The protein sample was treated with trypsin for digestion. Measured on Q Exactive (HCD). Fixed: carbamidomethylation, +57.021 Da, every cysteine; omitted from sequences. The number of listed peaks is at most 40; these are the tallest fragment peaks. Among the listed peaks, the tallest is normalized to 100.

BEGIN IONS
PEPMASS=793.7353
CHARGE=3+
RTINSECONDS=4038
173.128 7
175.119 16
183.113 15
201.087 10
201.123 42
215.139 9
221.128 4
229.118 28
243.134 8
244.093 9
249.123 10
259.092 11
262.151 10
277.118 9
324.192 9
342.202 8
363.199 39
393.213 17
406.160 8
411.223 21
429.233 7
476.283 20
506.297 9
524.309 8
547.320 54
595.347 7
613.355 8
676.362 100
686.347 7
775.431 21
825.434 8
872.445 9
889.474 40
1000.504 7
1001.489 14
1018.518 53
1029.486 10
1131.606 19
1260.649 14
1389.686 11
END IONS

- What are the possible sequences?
  EVLSLAETFEEIENVEAITSR (99%)

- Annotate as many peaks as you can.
  * 175.119 = y1
* 201.087 = internal AE
* 201.123 = a2
* 215.139 = internal IT
* 221.128 = internal TF-CO
* 229.118 = b2
* 243.134 = internal EI
* 244.093 = internal EN
* 249.123 = internal TF
* 259.092 = internal EE
* 262.151 = y2
* 277.118 = internal FE
* 324.192 = b3-H2O
* 342.202 = b3
* 363.199 = y3
* 406.160 = internal FEE
* 411.223 = b4-H2O
* 429.233 = b4
* 476.283 = y4
* 524.309 = b5-H2O
* 547.320 = y5
* 595.347 = b6-H2O
* 613.355 = b6
* 676.362 = y6
* 686.347 = y12-H2O(2+)
* 775.431 = y7
* 825.434 = b8-H2O
* 872.445 = y8-NH3
* 889.474 = y8
* 1000.504 = y9-H2O
* 1001.489 = y9-NH3
* 1018.518 = y9
* 1131.606 = y10
* 1260.649 = y11
* 1389.686 = y12

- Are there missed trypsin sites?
  None were missed.

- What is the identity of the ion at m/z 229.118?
  The peak at m/z 229.118 is assigned to b2, which represents the first 2 residues (EV), charge 1+.